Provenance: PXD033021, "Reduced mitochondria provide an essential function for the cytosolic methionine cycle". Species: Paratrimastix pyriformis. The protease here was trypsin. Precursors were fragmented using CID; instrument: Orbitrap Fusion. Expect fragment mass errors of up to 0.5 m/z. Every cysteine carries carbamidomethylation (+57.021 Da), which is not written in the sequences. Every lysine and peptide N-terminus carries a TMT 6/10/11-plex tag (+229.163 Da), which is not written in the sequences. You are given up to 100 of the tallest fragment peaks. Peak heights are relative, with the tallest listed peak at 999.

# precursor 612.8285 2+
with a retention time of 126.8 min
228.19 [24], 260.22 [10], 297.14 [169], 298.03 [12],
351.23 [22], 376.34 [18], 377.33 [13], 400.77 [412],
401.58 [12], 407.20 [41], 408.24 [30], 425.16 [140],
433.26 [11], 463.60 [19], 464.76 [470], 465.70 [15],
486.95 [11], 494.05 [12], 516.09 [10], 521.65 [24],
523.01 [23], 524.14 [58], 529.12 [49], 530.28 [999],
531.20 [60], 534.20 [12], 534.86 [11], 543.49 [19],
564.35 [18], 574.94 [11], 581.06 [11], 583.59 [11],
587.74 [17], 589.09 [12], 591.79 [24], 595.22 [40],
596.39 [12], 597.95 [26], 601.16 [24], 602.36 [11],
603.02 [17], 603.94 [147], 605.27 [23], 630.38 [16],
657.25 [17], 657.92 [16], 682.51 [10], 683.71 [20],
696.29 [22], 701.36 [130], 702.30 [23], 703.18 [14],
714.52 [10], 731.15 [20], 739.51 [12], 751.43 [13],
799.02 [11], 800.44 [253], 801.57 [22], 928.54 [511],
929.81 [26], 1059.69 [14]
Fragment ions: y2 at 297.14, y3 at 425.16, y4 at 524.14, y5 at 595.22, y6 at 696.29, b5 at 701.36, b6 at 800.44, b7 at 928.54, y3-18 at 407.20, precursor-18^2+ at 603.94, y5 M+1 at 596.39, b5 M+1 at 702.30, b6 M+1 at 801.57
Best hit: VAETAVQMF
Est. probability: 99%
Close rivals: none found
Formula: C52[13C]4H90N11[15N]O16S | Calculated monoisotopic mass: 1223.6423 Da | Precursor error: +0.1 ppm | Intensity explained: 37% | Cleavages seen: 5 of 8 | Protein's organism: Paratrimastix pyriformis | Precursor neutral mass: 1223.642 Da